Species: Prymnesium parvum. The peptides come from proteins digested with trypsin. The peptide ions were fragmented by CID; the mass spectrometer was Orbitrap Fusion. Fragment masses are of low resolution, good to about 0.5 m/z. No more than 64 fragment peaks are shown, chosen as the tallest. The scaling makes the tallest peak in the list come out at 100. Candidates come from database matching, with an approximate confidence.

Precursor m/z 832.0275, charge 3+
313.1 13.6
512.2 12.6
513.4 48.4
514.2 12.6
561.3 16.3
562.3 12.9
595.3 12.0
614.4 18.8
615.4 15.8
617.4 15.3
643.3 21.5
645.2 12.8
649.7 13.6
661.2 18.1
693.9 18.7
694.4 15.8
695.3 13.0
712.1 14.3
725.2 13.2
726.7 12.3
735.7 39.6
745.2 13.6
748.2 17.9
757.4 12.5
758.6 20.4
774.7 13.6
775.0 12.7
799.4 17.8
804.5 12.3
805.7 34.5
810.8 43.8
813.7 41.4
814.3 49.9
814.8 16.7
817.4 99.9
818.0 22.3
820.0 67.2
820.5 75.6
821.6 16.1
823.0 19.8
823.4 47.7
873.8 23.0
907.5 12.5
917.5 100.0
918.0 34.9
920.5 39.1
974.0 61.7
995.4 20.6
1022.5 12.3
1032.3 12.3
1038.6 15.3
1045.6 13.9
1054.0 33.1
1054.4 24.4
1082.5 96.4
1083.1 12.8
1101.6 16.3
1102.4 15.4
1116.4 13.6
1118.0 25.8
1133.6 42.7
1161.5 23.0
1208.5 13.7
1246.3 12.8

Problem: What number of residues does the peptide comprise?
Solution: 22 residues in total.

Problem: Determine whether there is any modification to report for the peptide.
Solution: Yes: carbamidomethylation on C6.

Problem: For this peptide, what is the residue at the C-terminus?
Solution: K, lysine.

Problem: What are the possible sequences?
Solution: GDGTGC[+57.0215]LSIYGDRFDDENFDLK [very strong]

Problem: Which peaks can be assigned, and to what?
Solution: b4-H2O at 313.1 | b7-H2O at 643.3 | b7 at 661.2 | y12++ at 735.7 | b8 at 748.2 | y13++ at 817.4 | y14++ at 873.8 | y15++ at 917.5 | y16++ at 974.0 | y8 at 995.4 | y17++ at 1054.0 | y18++ at 1082.5 | b20++ at 1118.0 | y20++ at 1161.5